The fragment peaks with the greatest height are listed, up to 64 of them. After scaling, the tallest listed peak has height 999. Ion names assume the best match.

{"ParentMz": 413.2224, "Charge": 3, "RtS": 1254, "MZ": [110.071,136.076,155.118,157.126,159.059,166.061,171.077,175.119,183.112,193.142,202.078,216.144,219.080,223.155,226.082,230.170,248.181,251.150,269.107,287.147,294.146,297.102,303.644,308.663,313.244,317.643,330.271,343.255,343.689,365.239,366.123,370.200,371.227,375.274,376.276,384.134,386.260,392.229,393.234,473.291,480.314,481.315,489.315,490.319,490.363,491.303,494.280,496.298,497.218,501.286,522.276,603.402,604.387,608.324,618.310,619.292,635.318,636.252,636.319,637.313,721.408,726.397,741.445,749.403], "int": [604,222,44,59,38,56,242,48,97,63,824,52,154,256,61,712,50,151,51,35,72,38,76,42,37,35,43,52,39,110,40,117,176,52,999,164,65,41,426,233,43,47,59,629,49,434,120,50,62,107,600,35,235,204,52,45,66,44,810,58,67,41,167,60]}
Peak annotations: 110.071 is H immonium, 219.080 is a2+, 230.170 is cleaved tag, 317.643 is b5++, 366.123 is b3-H2O+, 371.227 is y4++, 376.276 is y1+, 384.134 is b3+, 473.291 is y2-H2O+, 491.303 is y2+, 496.298 is y6++, 497.218 is b4+, 604.387 is y3+, 741.445 is y4+
Best candidate: DMHIHLDK(+229.16)
Match confidence: 99%
Modifications: a TMT 6/10/11-plex tag on K8
Formula: C51[13C]4H89N14[15N]O15S
Monoisotopic mass: 1236.6488 Da
Precursor error: -2.8 ppm
Bonds covered: 6 of 7
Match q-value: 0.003
Precursor neutral mass: 1236.645 Da

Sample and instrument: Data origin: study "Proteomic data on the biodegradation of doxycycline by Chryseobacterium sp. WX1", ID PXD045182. Organism: Chryseobacterium sp. P567. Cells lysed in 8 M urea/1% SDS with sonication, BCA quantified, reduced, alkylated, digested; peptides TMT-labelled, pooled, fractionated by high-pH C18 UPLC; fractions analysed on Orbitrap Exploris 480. Sample conditions: strain: WX1; material: cells; time: 24 h; medium: doxycycline degradation medium. The protease used was trypsin. Mass spectrometer: Orbitrap Exploris 480. Fragmentation method: HCD.